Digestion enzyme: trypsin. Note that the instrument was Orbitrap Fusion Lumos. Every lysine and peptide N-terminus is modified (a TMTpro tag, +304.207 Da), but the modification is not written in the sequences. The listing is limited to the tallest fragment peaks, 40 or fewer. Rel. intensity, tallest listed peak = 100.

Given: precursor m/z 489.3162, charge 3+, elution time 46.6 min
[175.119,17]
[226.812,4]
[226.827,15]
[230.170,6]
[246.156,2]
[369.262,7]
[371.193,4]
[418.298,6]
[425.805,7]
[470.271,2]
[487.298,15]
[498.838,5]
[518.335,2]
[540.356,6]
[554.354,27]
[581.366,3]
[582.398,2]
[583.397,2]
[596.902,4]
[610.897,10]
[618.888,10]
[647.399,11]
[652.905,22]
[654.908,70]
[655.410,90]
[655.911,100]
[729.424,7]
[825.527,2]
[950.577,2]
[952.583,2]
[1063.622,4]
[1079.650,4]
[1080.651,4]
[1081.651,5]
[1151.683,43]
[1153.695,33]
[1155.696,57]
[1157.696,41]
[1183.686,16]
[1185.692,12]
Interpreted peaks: y1 = 175.119; y2 = 246.156; y4 = 487.298; y6 = 729.424; b1 2+ = 369.262; b2 2+ = 425.805; b4 2+ = 554.354; b5 2+ = 610.897; y4-NH3 = 470.271
Hits:
* KIEQIAR, about even, 60%
* KIEQLAR, less likely, 25%
I/L variants: identical fragment masses.